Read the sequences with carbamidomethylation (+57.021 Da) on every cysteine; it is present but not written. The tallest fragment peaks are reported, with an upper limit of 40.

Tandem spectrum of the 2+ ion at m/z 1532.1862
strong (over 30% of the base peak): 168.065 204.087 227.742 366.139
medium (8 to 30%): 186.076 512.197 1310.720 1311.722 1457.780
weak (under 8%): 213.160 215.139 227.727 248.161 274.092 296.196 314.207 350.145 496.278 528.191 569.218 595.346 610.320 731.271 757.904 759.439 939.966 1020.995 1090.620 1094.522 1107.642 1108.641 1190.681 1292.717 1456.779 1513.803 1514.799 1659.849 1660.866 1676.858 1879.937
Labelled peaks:
ion	m/z
y2 +TK	248.161
y4 +FT	496.278
y5 +N	610.320
b2 +VL	213.160
b3 +T	314.207
b7	759.439
b3-H2O	296.196
b6-NH3	595.346
oxonium HexNAc-2H2O	168.065
oxonium HexNAc-H2O	186.076
oxonium HexNAc	204.087
oxonium HexHexNAc	366.139
oxonium HexHexNAcFuc	512.197
oxonium Hex2HexNAc	528.191
Y0	1107.642
Y1	1310.720
Y1+Fuc	1456.779
Y2	1513.803
Y2+Fuc	1659.849
internal LT	215.139
Y0 13C	1108.641
Y1 13C	1311.722
Y1+Fuc 13C	1457.780
Y2 13C	1514.799
Y2+Fuc 13C	1660.866
ID: VLTLANFTTK plus an N-glycan near 1956 Da; its composition is open - highly likely, 90%

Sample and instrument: For digestion, trypsin was used. Fragmented using HCD.